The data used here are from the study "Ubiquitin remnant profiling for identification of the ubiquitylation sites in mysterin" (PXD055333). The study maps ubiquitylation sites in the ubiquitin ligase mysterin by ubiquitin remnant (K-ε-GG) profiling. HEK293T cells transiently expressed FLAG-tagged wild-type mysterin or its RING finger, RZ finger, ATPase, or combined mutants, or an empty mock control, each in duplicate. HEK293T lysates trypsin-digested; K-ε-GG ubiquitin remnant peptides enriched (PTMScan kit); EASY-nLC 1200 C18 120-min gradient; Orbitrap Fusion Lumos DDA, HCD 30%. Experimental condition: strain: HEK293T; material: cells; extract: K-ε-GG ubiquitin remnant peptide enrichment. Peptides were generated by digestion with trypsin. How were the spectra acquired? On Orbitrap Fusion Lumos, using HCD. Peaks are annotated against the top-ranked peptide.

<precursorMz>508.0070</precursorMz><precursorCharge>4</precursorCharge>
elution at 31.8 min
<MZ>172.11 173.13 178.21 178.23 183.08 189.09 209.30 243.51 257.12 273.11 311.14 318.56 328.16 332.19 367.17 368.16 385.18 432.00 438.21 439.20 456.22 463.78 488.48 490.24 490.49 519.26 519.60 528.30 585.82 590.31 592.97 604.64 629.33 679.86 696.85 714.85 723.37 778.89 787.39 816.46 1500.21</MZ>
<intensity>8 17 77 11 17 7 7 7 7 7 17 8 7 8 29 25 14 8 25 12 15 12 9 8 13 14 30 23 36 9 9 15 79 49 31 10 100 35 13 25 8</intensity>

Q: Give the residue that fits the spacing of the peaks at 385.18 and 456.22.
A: Spacing 71.04 -> alanine (A), residue mass 71.04.

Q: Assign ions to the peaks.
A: 332.19 y3 +GQK | 463.78 y7++ | 528.30 y8++ +E | 585.82 y9++ +D | 629.33 y10++ +S | 679.86 y11++ +T | 723.37 y12++ +S | 328.16 b3 +QAQ | 385.18 b4 +G | 456.22 b5 +A | 778.89 y13-NH3++ | 183.08 b2-NH3 | 311.14 b3-NH3 | 367.17 b4-H2O | 368.16 b4-NH3 | 438.21 b5-H2O | 172.11 a2 | 189.09 int(ST) | 257.12 int(AQG)

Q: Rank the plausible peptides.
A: QAQGAQSTSDEK[+114.0429]RPVGQK
Assignment confidence: near certain, 98%